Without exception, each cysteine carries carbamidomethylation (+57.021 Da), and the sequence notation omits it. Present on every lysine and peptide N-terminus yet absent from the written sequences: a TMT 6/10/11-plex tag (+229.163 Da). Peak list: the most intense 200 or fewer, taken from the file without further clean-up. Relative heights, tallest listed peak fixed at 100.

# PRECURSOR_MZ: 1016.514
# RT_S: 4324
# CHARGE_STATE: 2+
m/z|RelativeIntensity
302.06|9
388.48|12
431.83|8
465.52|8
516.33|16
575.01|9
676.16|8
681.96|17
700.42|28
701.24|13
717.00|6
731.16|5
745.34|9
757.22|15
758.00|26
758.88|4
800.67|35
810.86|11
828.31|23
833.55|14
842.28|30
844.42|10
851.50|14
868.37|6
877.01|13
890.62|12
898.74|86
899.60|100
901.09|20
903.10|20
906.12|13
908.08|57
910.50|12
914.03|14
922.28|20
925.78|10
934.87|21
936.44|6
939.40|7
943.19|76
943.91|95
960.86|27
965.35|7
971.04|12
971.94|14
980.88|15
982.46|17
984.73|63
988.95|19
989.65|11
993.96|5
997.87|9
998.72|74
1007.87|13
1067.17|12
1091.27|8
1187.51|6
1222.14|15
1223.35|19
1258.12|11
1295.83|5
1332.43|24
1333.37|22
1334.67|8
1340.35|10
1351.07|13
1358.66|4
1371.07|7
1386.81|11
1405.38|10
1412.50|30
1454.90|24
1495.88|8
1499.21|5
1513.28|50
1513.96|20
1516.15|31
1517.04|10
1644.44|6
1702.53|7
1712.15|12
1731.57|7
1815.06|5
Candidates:
#1 ASQPSPPAQEAGYSTLAQ | 90%
Elemental formula: C85[13C]4H139N22[15N]O31 | Share of listed intensity explained: 9% | Cleavages seen: 6 of 17 | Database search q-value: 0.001 | Protein match: Microtubule-associated protein 2 (Map2, P20357) | Position in protein: 622-639 | Observed mass: 2031.013 Da | Termini: one end was not made by the enzyme | Residues the ladder does not order: S2-Q3, P4-S5, P6-A8, E10-L16, A17-Q18
Ions assigned:
- 516.33: b3
- 700.42: b5
- 701.24: b5 isotope
- 922.28: y9-NH3
- 939.40: y9
- 965.35: b8
- 1332.43: y13
- 1333.37: y13 isotope
- 1731.57: y17
- 1815.06: b16

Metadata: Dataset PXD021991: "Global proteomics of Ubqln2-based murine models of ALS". Species in the dataset: Homo sapiens and Mus musculus. Sample details: material: hippocampus; tmt channels: Ubqln2 knockout and wild type littermates mixed; method: TMT10-plex SPS-MS3, Orbitrap Fusion; fraction: 7. Digest: trypsin. Fragmentation technique: CID. Fragment masses are of low resolution, good to about 0.5 m/z.